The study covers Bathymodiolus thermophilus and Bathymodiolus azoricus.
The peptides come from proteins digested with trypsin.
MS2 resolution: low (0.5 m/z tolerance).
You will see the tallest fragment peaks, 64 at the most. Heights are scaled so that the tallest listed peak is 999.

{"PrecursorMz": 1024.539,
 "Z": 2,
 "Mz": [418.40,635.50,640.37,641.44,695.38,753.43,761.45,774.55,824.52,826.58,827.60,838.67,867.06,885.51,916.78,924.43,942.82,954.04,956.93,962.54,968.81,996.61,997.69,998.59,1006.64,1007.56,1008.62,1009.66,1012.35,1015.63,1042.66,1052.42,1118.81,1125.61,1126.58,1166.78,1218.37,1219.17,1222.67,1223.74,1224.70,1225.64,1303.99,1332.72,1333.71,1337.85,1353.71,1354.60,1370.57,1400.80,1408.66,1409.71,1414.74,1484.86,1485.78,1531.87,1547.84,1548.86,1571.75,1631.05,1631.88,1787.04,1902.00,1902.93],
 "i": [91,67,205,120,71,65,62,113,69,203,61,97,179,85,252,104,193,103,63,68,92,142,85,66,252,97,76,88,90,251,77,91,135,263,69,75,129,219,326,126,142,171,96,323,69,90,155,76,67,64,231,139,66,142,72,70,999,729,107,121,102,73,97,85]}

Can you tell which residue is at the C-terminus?
Lysine [K].

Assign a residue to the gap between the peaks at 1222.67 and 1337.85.
The difference is 115.18, which corresponds to aspartate (D), residue mass 115.03.

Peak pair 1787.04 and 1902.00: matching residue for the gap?
A difference of 114.96 is observed; it matches aspartate (D), residue mass 115.03.

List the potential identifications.
#1 SEVGKPIDGQIYMLVGVDK, 98%

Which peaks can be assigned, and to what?
418.40 y4 | 761.45 y7 | 774.55 y14++ | 826.58 b8 | 827.60 b8 isotope | 838.67 y15++ | 867.06 y16++ | 916.78 y17++ | 924.43 y8 | 1015.63 p-H2O++ | 1222.67 y11 | 1223.74 y11 isotope | 1337.85 y12 | 1400.80 b13-H2O | 1531.87 b14 | 1547.84 y14 | 1548.86 y14 isotope | 1631.05 b15 | 1631.88 b15 isotope | 1787.04 b17 | 1902.00 b18 | 1902.93 b18 isotope

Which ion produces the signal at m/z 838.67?
At m/z 838.67 the ion is y15++, which denotes the last 15 residues (KPIDGQIYMLVGVDK), charge 2+.